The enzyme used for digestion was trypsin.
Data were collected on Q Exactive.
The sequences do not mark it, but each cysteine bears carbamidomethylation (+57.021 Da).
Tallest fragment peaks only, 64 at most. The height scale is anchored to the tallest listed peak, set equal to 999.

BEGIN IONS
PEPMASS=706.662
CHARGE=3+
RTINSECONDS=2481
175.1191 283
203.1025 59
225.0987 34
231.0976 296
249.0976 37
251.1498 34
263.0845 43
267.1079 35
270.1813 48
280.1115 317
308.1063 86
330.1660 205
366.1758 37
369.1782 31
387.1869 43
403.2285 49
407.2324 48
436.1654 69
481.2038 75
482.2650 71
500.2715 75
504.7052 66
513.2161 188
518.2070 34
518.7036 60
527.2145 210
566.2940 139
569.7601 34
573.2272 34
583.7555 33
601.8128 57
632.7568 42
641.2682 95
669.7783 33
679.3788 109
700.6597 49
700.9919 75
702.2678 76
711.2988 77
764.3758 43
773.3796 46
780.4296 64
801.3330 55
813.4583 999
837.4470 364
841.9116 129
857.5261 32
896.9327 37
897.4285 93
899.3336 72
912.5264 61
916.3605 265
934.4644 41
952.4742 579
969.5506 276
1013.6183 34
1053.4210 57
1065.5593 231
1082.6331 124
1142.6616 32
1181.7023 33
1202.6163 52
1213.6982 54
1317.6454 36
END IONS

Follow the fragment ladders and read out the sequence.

The precursor ion at m/z 706.662 carries charge 3+, so its neutral mass is 2116.964 Da.

y ladder from the C-terminus, baseline water + proton = 19.018:
y1 175.1191: +156.1013 = R
y3 403.2285: +228.1094 = a gap that could be D + L/I, or E + V, or M + P
y4 566.2940: +163.0655 = Y
y5 679.3788: +113.0848 = L/I
y6 780.4296: +101.0508 = T
y7 837.4470: +57.0174 = G
y8 952.4742: +115.0272 = D
y9 1065.5593: +113.0851 = L/I
y10 1202.6163: +137.0570 = H
y11 1317.6454: +115.0291 = D
Last y ion to MH+: 800.33 = a gap, left open

b series | from N-terminus | start H+ (1.007):
b2 308.1063: +307.0990 = a gap that could be C(+57.02) + F
b3 436.1654: +128.0591 = Q
b4 573.2272: +137.0618 = H
b5 702.2678: +129.0406 = E
b6 801.3330: +99.0652 = V
b7 916.3605: +115.0275 = D
b8 1053.4210: +137.0605 = H

Putting the steps together: [gap 307.0990]QHEVDHLDGTLY[gap 228.1094]R. This is not a full sequence. Each L may be isoleucine.

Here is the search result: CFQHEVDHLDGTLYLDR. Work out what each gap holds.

307.0990 = C(+57.02)F (calculated 307.099)
228.1094 = LD (calculated 228.111)
Its calculated mass is 2116.964 Da, and the precursor gives 2116.964.

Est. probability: 99%
Labelled peaks: 175.1191: y1, 403.2285: y3, 566.2940: y4, 679.3788: y5, 780.4296: y6, 837.4470: y7, 952.4742: y8, 1065.5593: y9, 1202.6163: y10, 601.8128: y10^2, 1317.6454: y11, 773.3796: y13^2, 841.9116: y14^2, 308.1063: b2, 436.1654: b3, 573.2272: b4, 702.2678: b5, 801.3330: b6, 916.3605: b7, 1053.4210: b8, 527.2145: b8^2, 583.7555: b9^2, 641.2682: b10^2, 669.7783: b11^2, 934.4644: y8-H2O, 764.3758: y13-H2O^2, 896.9327: y15-H2O^2, 897.4285: y15-NH3^2, 899.3336: b7-NH3, 518.2070: b8-H2O^2, 518.7036: b8-NH3^2, 632.7568: b10-NH3^2, 711.2988: b12-H2O^2, 280.1115: a2, 700.6597: p-H2O^3, 700.9919: p-NH3^3, 249.0976: int(HE-H2O), 251.1498: int(HL), 267.1079: int(HE), 366.1758: int(HEV), 387.1869: int(LDGT), 481.2038: int(HEVD)
Likely also present: AKAEGVLFSLHLK (2+), giving 857.5261: y7, 1013.6183: y9, 1142.6616: y10, 1213.6982: y11